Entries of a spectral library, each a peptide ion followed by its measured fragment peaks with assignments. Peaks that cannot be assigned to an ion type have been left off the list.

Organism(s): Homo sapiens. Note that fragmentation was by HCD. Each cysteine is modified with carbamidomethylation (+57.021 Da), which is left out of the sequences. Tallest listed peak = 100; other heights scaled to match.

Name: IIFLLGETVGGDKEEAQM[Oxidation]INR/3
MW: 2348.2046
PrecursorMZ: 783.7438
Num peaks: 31
120.081 31 imm F
175.119 17 y1
187.072 6 int. GE
199.181 90 a2
227.175 69 b2
233.165 28 int. IF-CO
261.160 34 int. IF
289.161 6 y2
374.244 73 b3
402.245 6 y3
459.335 12 a4
487.329 28 b4
549.281 6 y4
653.805 6 y11^2
682.323 19 y12^2
731.857 7 y13^2
748.374 6 y6
843.412 40 y16-CH4SO^2
846.896 21 y15^2
875.410 100 y16^2
899.951 32 y17-CH4SO^2
931.950 75 y17^2
956.489 17 y18-CH4SO^2
988.492 27 y18^2
1006.471 7 y8
1030.025 32 y19-CH4SO^2
1053.516 17 y19-NH3^2
1062.029 80 y19^2
1118.564 6 y20^2
1134.568 7 y9
1363.638 20 y12
Est. probability: 0.99